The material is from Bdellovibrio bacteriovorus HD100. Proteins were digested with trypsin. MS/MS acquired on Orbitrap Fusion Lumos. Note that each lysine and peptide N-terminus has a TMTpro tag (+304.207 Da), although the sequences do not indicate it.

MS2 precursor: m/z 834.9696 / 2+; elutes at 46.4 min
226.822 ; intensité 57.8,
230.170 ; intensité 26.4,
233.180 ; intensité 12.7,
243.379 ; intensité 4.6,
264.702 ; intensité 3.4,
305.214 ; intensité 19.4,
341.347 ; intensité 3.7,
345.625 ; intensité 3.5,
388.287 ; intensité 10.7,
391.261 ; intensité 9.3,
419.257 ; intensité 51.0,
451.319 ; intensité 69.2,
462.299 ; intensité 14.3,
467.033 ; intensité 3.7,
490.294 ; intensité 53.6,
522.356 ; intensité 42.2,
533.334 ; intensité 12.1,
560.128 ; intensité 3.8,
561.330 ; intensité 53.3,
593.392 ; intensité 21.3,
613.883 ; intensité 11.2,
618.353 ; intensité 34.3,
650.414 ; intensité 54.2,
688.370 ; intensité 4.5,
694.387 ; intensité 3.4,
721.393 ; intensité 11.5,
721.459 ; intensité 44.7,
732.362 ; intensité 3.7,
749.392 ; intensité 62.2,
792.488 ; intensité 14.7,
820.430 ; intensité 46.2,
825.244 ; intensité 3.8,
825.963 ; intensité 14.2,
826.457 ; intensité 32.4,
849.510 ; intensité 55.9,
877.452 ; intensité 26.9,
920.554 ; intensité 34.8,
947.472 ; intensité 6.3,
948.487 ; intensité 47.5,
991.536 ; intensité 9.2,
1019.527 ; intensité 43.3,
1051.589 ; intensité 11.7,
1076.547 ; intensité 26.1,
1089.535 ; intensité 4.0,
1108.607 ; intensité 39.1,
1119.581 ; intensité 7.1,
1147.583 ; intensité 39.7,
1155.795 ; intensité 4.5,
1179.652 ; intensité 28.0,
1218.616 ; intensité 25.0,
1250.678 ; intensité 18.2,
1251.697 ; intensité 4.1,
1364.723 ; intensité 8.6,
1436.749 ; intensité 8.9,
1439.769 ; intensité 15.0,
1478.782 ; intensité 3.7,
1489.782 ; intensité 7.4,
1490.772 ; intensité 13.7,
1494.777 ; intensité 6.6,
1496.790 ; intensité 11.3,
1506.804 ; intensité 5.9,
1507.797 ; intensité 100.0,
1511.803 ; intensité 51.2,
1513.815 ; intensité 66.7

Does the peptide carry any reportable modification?
Modifications to report: none.

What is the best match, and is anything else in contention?
NAAGMAGAAGAAK (high, 99%)

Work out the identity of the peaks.
451.319 y1; 522.356 y2; 593.392 y3; 650.414 y4; 792.488 y6; 849.510 y7; 920.554 y8; 1051.589 y9; 1108.607 y10; 1179.652 y11; 1250.678 y12; 419.257 b1; 490.294 b2; 561.330 b3; 618.353 b4; 749.392 b5; 820.430 b6; 877.452 b7; 948.487 b8; 1019.527 b9; 1076.547 b10; 1147.583 b11; 1218.616 b12; 732.362 b5-NH3; 391.261 a1; 462.299 a2; 533.334 a3; 721.393 a5; 991.536 a9; 1119.581 a11; 825.963 precursor-H2O++; 826.457 precursor-NH3++; 305.214 tag ion

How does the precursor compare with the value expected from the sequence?
From the calculated m/z, 834.9710, an error of -1.7 ppm follows.

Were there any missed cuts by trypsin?
None were missed.

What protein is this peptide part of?
Uncharacterized protein (Bd0527, Q6MQE4), residues 335 to 347.